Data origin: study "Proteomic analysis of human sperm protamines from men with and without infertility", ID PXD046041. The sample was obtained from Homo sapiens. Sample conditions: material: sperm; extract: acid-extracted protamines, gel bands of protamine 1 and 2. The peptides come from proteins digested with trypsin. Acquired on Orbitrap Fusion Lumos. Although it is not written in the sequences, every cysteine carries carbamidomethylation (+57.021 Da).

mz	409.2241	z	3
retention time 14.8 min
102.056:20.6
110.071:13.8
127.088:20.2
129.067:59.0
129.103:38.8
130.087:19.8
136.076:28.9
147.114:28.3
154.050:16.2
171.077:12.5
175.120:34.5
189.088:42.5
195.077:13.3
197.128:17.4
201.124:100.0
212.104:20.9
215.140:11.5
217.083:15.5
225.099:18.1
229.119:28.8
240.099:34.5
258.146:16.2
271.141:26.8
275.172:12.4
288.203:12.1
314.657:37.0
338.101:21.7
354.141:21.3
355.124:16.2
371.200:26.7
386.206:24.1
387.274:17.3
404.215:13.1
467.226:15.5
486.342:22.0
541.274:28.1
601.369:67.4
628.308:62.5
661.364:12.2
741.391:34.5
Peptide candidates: {"KQDLLSHEQK": 0.99}
Mods: none
Formula: C52H88N16O18
Monoisotopic mass: 1224.6463 Da
Cleavages seen: 6 of 9
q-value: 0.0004
Protein: Semenogelin-2 (SEMG2, Q02383)
Location: 534-543
Organism: Homo sapiens
Neutral mass: 1224.650 Da
Cleavage: one end was not made by the enzyme
Order not fixed by the main ion series: K1-L4
Peak annotations: immonium E = 102.056; immonium H = 110.071; y1-H2O = 129.103; y1-NH3 = 130.087; y1 = 147.114; y2-NH3 = 258.146; y4++ = 271.141; y2 = 275.172; y5++ = 314.657; int. SHE = 354.141; y6++ = 371.200; y3-H2O = 386.206; y3 = 404.215; int. LSHE = 467.226; y4 = 541.274; y5 = 628.308; y6 = 741.391